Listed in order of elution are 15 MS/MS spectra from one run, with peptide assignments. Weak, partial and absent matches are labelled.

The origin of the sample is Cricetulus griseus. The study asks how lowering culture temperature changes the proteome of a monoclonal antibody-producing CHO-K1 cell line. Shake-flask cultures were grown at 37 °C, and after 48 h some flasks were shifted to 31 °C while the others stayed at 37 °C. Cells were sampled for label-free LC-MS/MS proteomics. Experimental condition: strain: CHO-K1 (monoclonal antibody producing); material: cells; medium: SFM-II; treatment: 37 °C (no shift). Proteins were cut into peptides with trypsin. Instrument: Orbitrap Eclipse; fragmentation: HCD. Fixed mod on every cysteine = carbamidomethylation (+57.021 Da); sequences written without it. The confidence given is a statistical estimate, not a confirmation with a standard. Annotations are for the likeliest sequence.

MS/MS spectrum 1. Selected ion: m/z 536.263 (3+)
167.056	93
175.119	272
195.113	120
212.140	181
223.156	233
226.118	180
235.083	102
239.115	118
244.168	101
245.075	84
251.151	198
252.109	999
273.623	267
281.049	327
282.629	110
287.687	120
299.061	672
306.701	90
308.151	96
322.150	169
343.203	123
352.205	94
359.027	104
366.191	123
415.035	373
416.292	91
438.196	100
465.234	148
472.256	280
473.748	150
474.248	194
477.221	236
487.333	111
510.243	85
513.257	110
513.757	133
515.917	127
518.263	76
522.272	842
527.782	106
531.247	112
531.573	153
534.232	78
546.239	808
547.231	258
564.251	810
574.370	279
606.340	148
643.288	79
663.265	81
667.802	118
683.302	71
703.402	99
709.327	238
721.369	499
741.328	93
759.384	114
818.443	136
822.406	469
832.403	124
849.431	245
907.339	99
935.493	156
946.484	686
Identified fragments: 606.34 y6 | 721.37 y7 | 849.43 y8 | 946.48 y9 | 473.75 y9(2+) | 522.27 y10(2+) | 252.11 b2 | 477.22 b4 | 239.12 b4(2+) | 564.25 b5 | 282.63 b5(2+) | 832.40 y8-17 | 465.23 y9-17(2+) | 513.76 y10-17(2+) | 235.08 b2-17 | 546.24 b5-18 | 547.23 b5-17 | 273.62 b5-18(2+) | 643.29 b6-18 | 322.15 b6-18(2+) | 741.33 b7-17 | 195.11 int. PP | 226.12 int. PQ | 438.20 int. PPQD
Leading candidate: HNPQSPPQDSSATLK
Confidence in the match: very high
Formula: C67H107N21O25
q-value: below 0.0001
Likely co-fragmented peptide: KM(ox)EEEEDESALKR, 3+, precursor 537.25. Ions: 175.12 y1 | 487.33 y4 | 574.37 y5 | 663.27 b5 | 907.34 b7

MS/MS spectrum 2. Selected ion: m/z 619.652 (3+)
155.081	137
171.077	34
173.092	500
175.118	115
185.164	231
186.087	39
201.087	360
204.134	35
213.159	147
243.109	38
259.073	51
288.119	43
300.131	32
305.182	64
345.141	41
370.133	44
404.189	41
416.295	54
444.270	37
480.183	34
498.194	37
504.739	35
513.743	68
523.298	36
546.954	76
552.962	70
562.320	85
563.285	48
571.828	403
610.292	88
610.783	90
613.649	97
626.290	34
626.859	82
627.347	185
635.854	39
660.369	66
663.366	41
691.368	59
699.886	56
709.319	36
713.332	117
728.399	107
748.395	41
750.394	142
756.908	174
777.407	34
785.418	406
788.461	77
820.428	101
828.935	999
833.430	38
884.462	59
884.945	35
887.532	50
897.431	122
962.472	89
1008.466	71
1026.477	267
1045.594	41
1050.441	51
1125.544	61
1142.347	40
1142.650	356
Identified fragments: 175.12 y1 | 416.30 y3 | 660.37 y5 | 788.46 y6 | 887.53 y7 | 444.27 y7(2+) | 1045.59 y9 | 523.30 y9(2+) | 1142.65 y10 | 571.83 y10(2+) | 635.85 y11(2+) | 699.89 y12(2+) | 728.40 y13(2+) | 756.91 y14(2+) | 785.42 y15(2+) | 828.94 y16(2+) | 552.96 y16(3+) | 201.09 b2 | 288.12 b3 | 345.14 b4 | 626.86 y11-18(2+) | 627.35 y11-17(2+) | 691.37 y12-17(2+) | 748.40 y14-17(2+) | 820.43 y16-17(2+) | 884.95 y17-17(2+) | 173.09 a2 | 613.65 precursor-18(3+) | 186.09 int. GQ | 243.11 int. GGQ | 300.13 int. GGGQ
Leading candidate: AESGGGQQPSAVKEDLKR
Confidence in the match: very high
Formula: C76H129N25O29
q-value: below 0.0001

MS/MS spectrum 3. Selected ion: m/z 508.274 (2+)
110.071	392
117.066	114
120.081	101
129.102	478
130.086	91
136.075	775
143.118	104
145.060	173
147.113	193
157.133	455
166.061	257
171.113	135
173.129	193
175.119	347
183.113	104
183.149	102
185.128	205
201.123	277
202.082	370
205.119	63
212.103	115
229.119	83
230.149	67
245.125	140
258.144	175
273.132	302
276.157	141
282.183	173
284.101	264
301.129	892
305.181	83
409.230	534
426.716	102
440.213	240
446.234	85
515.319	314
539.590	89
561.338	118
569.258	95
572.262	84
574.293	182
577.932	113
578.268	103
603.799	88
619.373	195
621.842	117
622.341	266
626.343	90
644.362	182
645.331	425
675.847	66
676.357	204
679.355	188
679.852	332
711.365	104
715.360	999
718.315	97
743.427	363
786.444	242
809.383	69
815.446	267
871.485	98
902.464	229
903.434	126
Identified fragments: 147.11 y1 | 305.18 y3 | 515.32 y5 | 644.36 y6 | 743.43 y7 | 871.49 y9 | 145.06 b2 | 202.08 b3 | 711.37 b8 | 129.10 y1-18 | 130.09 y1-17 | 230.15 y2-18 | 626.34 y6-18 | 117.07 a2
Leading candidate: SGGAVEPLGTK
Confidence in the match: very high
Formula: C43H74N12O16
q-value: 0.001

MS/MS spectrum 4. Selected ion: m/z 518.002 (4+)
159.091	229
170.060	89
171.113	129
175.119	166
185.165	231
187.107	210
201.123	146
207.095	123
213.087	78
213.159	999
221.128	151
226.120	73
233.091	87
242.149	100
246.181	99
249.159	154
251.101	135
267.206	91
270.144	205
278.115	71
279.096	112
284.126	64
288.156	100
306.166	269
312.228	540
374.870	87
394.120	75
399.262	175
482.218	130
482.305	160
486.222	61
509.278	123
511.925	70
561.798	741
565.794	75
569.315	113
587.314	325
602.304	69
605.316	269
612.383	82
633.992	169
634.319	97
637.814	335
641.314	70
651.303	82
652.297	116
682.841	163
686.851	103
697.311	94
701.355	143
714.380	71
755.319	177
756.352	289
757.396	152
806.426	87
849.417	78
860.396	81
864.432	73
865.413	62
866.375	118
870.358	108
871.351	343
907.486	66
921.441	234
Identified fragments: 175.12 y1 | 561.80 y9(2+) | 374.87 y9(3+) | 605.32 y10(2+) | 686.85 y11(2+) | 242.15 b2 | 486.22 b4 | 697.31 b6 | 860.40 b7
Leading candidate: LQEDPNYSPQRFPNAHR
Confidence in the match: high
Formula: C90H133N29O28
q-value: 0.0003

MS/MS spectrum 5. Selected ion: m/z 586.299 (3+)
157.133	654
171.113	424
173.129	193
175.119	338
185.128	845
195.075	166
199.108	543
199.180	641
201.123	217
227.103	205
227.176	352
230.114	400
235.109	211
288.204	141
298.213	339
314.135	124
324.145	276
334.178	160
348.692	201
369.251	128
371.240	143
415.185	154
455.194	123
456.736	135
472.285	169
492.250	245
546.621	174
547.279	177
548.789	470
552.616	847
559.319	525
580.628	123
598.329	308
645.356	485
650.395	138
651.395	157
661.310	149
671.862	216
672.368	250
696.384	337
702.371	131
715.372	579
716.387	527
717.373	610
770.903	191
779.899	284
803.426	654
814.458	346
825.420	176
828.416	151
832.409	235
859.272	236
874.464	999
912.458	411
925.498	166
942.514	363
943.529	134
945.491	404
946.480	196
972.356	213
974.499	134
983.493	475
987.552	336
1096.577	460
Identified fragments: 175.12 y1 | 371.24 y3 | 472.29 y4 | 559.32 y5 | 696.38 y6 | 348.69 y6(2+) | 825.42 y7 | 912.46 y8 | 456.74 y8(2+) | 983.49 y9 | 492.25 y9(2+) | 1096.58 y10 | 548.79 y10(2+) | 598.33 y11(2+) | 671.86 y12(2+) | 715.37 y13(2+) | 779.90 y14(2+) | 828.42 y15(2+) | 552.62 y15(3+) | 199.11 b2 | 415.19 b4 | 661.31 b6 | 770.90 y14-18(2+) | 171.11 a2 | 580.63 precursor-17(3+) | 314.14 int. PES | 334.18 int. SFV | 672.37 y12(2+) iso1
Leading candidate: TPESFVLASEHSTPVR
Confidence in the match: very high
Formula: C77H121N21O26
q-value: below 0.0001

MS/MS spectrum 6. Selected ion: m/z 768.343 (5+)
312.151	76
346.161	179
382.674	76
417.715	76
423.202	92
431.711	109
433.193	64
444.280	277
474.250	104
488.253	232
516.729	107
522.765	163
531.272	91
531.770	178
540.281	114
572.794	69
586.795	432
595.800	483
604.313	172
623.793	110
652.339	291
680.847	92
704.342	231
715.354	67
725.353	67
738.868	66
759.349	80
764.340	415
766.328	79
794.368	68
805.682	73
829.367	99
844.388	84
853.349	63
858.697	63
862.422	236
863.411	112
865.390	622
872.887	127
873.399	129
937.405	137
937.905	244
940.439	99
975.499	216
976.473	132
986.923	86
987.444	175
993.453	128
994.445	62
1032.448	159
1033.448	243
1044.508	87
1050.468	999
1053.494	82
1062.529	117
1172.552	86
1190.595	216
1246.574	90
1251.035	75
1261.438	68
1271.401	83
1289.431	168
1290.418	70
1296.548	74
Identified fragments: 444.28 y4 | 604.31 y5 | 764.34 y6 | 382.67 y6(2+) | 865.39 y7 | 433.19 y7(2+) | 993.45 y8 | 1050.47 y9 | 1246.57 y11 | 623.79 y11(2+) | 715.35 b6 | 862.42 b7 | 431.71 b7(2+) | 975.50 b8 | 488.25 b8(2+) | 1062.53 b9 | 531.77 b9(2+) | 1190.60 b10 | 595.80 b10(2+) | 652.34 b11(2+) | 680.85 b12(2+) | 1296.55 b22(2+) | 1032.45 y9-18 | 1033.45 y9-17 | 516.73 y9-18(2+) | 1044.51 b9-18 | 522.77 b9-18(2+) | 586.80 b10-18(2+)
Leading candidate: IHPHETFLSQIGDNNCDQHTSCPVGQTCCPSLK
Confidence in the match: high
Formula: C158H245N49O55S4
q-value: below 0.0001

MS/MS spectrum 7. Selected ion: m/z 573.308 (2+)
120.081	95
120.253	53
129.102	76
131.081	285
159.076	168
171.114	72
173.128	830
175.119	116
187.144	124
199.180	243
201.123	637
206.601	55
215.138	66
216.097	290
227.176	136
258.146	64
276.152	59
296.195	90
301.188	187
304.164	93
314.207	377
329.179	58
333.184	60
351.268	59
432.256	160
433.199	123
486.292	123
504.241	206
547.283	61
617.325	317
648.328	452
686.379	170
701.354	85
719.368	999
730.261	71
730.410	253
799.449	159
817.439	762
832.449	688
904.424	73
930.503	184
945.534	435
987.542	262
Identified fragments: 175.12 y1 | 304.16 y2 | 433.20 y3 | 504.24 y4 | 617.33 y5 | 730.41 y6 | 817.44 y7 | 987.54 y9 | 159.08 b2 | 216.10 b3 | 329.18 b4 | 131.08 a2 | 301.19 a4 | 258.15 int. GLS
Leading candidate: SAGLSLLAEER
Confidence in the match: very high
Formula: C48H84N14O18
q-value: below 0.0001
Likely co-fragmented peptide: SILLATDVASR, 2+, precursor 573.33. Ions: 201.12 b2 | 314.21 b3 | 432.26 y4 | 547.28 y5 | 648.33 y6 | 719.37 y7 | 832.45 y8 | 945.53 y9

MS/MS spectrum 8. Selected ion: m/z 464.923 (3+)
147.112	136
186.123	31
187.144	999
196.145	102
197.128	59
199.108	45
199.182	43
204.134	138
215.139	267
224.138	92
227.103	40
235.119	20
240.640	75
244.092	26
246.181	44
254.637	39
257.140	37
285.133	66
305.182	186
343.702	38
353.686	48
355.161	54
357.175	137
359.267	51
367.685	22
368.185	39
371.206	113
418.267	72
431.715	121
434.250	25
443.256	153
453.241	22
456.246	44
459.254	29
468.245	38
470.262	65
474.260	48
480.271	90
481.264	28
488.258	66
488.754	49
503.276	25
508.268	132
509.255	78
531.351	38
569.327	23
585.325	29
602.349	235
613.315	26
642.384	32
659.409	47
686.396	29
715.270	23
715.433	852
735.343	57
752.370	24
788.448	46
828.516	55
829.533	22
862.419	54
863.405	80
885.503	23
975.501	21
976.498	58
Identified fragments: 147.11 y1 | 418.27 y4 | 531.35 y5 | 862.42 b8 | 975.50 b9 | 459.25 precursor-17(3+)
Leading candidate: TGAVYLCPLSALK
Confidence in the match: low
Other possibilities: KQCTRVTTLTGK, very low
The fragments do not clearly separate these candidates.

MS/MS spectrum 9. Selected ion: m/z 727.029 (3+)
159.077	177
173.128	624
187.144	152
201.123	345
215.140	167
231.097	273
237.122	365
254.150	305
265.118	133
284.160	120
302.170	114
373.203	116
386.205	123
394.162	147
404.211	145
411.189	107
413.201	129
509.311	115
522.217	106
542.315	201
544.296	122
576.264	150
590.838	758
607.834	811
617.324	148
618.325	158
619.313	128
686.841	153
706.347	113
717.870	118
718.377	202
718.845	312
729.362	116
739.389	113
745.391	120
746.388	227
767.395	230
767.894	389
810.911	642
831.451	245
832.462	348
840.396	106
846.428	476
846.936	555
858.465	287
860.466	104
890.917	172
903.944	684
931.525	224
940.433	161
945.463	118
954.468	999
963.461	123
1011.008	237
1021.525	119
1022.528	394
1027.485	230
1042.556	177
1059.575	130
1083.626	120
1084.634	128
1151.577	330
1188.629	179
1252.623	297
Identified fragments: 607.83 y10(2+) | 767.40 y13(2+) | 810.91 y14(2+) | 846.43 y15(2+) | 903.94 y16(2+) | 954.47 y17(2+) | 1011.01 y18(2+) | 159.08 b2 | 373.20 b4 | 945.46 y17-18(2+) | 254.15 b3-18 | 767.89 y13(2+) iso1 | 846.94 y15(2+) iso1
Leading candidate: GTITDASGFDPMRDAEVLRK
Confidence in the match: high
Formula: C92H151N27O32S
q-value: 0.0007
Likely co-fragmented peptide: SLTEYLQNVEQK, 2+, precursor 726.37. Ions: 201.12 b2 | 302.17 b3 | 404.21 y3 | 617.32 y5 | 858.47 y7 | 1021.53 y8

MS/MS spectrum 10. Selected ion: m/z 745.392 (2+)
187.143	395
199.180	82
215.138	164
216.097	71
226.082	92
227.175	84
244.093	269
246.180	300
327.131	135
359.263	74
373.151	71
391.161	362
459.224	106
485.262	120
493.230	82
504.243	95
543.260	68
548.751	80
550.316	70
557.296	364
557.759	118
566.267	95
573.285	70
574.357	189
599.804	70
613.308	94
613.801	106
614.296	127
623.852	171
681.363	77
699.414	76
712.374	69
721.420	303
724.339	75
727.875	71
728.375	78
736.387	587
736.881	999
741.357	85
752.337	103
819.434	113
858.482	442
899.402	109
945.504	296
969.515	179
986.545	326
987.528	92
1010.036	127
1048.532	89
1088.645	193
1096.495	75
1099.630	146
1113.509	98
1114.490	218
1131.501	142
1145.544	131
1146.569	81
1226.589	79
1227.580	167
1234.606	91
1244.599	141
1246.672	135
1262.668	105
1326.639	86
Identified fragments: 246.18 y2 | 359.26 y3 | 574.36 y5 | 721.42 y6 | 858.48 y7 | 986.55 y8 | 1099.63 y9 | 550.32 y9(2+) | 1246.67 y10 | 623.85 y10(2+) | 681.36 y11(2+) | 244.09 b2 | 391.16 b3 | 504.24 b4 | 1131.50 b9 | 566.27 b9(2+) | 1244.60 b10 | 969.52 y8-17 | 485.26 y8-17(2+) | 226.08 b2-18 | 373.15 b3-18 | 614.30 b5-18 | 752.34 b6-17 | 899.40 b7-17 | 493.23 b8-18(2+) | 1113.51 b9-18 | 1114.49 b9-17 | 557.76 b9-17(2+) | 1226.59 b10-18 | 1227.58 b10-17 | 613.80 b10-18(2+) | 1326.64 b11-17 | 216.10 a2 | 736.39 precursor-18(2+) | 736.88 precursor-17(2+)
Leading candidate: QDFIQHFSQIVK
Confidence in the match: very high
Formula: C69H104N18O19
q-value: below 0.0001

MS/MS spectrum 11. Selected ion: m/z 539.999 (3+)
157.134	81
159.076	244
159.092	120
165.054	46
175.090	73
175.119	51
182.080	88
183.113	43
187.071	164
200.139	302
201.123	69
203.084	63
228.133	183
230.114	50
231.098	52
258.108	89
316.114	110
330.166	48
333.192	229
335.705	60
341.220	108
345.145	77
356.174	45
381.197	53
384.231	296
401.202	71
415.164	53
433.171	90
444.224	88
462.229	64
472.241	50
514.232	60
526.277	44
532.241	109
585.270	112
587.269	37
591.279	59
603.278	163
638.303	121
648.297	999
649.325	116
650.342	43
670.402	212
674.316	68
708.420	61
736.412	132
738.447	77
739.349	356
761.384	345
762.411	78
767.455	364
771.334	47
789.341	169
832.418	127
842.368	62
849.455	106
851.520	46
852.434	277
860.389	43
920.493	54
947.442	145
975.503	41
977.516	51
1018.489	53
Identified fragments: 175.12 y1 | 670.40 y5 | 335.71 y5(2+) | 767.46 y6 | 384.23 y6(2+) | 738.45 b7 | 159.09 Imm-W
Leading candidate: IKQPVTALPPLWVR
Confidence in the match: high
Formula: C78H128N20O17
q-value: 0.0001
Likely co-fragmented peptide: MATEVAADALGEEWK, 3+, precursor 540.92. Ions: 203.08 b2 | 333.19 y2 | 433.17 b4 | 532.24 b5 | 591.28 y4 | 603.28 b6 | 648.30 y5 | 674.32 b7 | 761.38 y6 | 789.34 b8 | 832.42 y7 | 947.44 y8 | 1018.49 y9

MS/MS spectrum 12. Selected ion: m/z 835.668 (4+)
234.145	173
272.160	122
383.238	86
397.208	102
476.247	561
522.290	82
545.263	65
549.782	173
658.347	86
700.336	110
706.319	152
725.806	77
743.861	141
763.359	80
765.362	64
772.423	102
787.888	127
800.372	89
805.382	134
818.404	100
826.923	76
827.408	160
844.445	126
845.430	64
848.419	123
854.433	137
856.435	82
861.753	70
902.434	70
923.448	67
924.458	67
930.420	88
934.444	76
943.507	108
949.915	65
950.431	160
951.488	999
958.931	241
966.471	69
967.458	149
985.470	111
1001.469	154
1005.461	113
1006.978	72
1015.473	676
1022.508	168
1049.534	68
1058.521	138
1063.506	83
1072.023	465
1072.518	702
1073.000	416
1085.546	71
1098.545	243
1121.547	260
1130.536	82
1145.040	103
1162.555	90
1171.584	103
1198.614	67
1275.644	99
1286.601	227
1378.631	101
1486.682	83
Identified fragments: 383.24 y3 | 854.43 y7 | 951.49 y8 | 476.25 y8(2+) | 1098.55 y9 | 549.78 y9(2+) | 967.46 b9 | 1130.54 b10 | 1378.63 b12 | 930.42 b17(2+) | 958.93 b18(2+) | 1015.47 b19(2+) | 1072.02 b20(2+) | 1121.55 b21(2+) | 950.43 b9-17 | 949.92 b18-18(2+) | 1063.51 b20-17(2+) | 272.16 int. TGL | 706.32 int. PNEDLH | 1072.52 b20(2+) iso1
Leading candidate: SGPQDHVFVYFTDHGATGLLVFPNEDLHVK
Confidence in the match: high
Formula: C154H223N39O45
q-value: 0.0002

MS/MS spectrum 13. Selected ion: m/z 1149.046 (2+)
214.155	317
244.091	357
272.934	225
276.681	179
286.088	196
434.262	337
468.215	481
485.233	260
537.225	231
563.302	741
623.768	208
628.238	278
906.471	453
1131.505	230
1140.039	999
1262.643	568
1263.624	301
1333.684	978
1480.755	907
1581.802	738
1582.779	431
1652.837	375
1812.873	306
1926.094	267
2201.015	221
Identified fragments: 434.26 y4 | 563.30 y5 | 906.47 y8 | 1262.64 y11 | 1333.68 y12 | 1480.76 y13 | 1581.80 y14 | 1652.84 y15 | 1812.87 y16 | 485.23 b4 | 468.22 b4-17 | 628.24 b5-17 | 1131.51 b10-18 | 214.16 a2 | 1140.04 precursor-18(2+) | 244.09 int. DQ
Leading candidate: QLDQCATFANEIETIESSLK
Confidence in the match: high
Formula: C97H157N25O37S
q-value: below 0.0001

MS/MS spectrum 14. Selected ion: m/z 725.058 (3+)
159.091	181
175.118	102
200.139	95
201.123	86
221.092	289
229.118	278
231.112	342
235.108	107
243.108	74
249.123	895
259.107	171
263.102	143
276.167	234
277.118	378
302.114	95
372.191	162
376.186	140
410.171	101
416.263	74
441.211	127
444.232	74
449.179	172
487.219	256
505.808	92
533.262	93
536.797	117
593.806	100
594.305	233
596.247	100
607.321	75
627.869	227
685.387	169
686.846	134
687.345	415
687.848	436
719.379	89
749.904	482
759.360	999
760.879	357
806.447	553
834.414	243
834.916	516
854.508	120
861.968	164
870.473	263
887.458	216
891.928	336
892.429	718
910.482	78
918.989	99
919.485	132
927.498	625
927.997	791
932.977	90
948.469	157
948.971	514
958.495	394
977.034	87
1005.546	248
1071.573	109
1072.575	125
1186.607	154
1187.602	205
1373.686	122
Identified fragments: 175.12 y1 | 416.26 y4 | 854.51 y8 | 505.81 y9(2+) | 627.87 y11(2+) | 685.39 y12(2+) | 749.90 y13(2+) | 806.45 y14(2+) | 870.47 y15(2+) | 927.50 y16(2+) | 977.03 y17(2+) | 1005.55 y18(2+) | 221.09 b2 | 861.97 y15-17(2+) | 918.99 y16-17(2+) | 719.38 precursor-17(3+) | 919.49 y16-17(2+) iso1 | 928.00 y16(2+) iso1
Leading candidate: YGVNQLEDMLRPLVEAGLR
Confidence in the match: high
Formula: C95H157N27O29S
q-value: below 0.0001
Likely co-fragmented peptide: EFLDFFWDIAKPEQETR, 3+, precursor 724.35. Ions: 276.17 y2 | 277.12 b2 | 759.36 y6 | 887.46 y7 | 958.50 y8 | 1071.57 y9 | 1186.61 y10

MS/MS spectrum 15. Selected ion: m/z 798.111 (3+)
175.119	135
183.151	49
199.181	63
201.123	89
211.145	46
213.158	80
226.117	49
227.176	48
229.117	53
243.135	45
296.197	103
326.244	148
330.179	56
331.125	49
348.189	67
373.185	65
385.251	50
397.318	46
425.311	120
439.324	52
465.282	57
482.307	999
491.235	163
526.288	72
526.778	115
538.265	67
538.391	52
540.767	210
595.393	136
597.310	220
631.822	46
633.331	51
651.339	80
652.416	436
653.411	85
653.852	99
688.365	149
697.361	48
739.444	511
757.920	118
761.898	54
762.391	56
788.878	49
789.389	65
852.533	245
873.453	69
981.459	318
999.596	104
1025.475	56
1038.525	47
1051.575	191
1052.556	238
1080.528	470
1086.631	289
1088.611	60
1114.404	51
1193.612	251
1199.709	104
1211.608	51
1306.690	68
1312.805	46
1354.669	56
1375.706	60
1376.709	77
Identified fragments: 175.12 y1 | 385.25 y3 | 482.31 y4 | 595.39 y5 | 652.42 y6 | 739.44 y7 | 852.53 y8 | 999.60 y9 | 1086.63 y10 | 1199.71 y11 | 1312.81 y12 | 538.27 b5 | 651.34 b6 | 981.46 b9 | 491.24 b9(2+) | 1080.53 b10 | 540.77 b10(2+) | 1193.61 b11 | 597.31 b11(2+) | 1306.69 b12 | 653.85 b12(2+) | 697.36 b13(2+) | 465.28 y4-17 | 633.33 b6-18 | 1375.71 b13-18 | 1376.71 b13-17 | 688.37 b13-18(2+) | 761.90 b14-18(2+) | 762.39 b14-17(2+) | 183.15 int. LP-28 | 199.18 int. II-28 | 201.12 int. IS | 211.15 int. LP | 213.16 int. VI | 227.18 int. II | 229.12 int. EV | 326.24 int. VII | 330.18 int. ISF-18 | 331.13 int. SNE | 348.19 int. ISF
Leading candidate: ETAHVISNEVIISFLSGLPPLR
Confidence in the match: very high
Formula: C109H178N28O32
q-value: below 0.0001